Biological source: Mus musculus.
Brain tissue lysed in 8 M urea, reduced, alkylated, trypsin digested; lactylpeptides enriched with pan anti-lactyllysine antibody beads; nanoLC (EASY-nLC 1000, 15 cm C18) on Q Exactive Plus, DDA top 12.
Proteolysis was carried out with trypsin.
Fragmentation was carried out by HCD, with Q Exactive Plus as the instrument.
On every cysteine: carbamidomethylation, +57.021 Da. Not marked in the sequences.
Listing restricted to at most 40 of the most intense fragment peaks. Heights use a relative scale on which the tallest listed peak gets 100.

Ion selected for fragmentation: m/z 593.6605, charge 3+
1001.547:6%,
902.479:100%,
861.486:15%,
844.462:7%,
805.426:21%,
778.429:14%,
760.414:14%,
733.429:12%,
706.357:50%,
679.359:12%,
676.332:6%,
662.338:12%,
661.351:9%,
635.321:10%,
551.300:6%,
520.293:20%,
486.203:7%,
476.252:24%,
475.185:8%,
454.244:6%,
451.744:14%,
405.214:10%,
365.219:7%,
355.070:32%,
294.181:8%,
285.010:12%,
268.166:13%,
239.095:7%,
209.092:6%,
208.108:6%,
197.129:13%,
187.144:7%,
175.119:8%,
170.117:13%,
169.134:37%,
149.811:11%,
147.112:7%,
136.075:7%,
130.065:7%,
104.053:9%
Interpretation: QPPVAWVVPVADK(hib)MR
Estimated confidence: 0.90
Alternative assignments: nothing close
Mods: hydroxyisobutyrylation on K13
Mass error: +2.7 ppm
Intensity explained: 73%
Cleavages seen: 8 of 14
Order taken from the database: Q1-W6, K13-M14
Labelled peaks: y7 at 902.479 | y5 at 706.357 | int PV-CO at 169.134 | b5-NH3 at 476.252 | y6 at 805.426 | y3 at 520.293 | y7^2 at 451.744 | b7 at 778.429 | b7-H2O at 760.414 | int PVA at 268.166 | int PV at 197.129 | b6-NH3 at 662.338 | b6 at 679.359 | y4 at 635.321 | b4-NH3 at 405.214 | Imm-M at 104.053 | b6-H2O at 661.351 | y1 at 175.119 | int PPV at 294.181 | int PPVA at 365.219 | b2-H2O at 208.108 | int PVAW at 454.244 | y8 at 1001.547 | int PPVAW at 551.300 | b2-NH3 at 209.092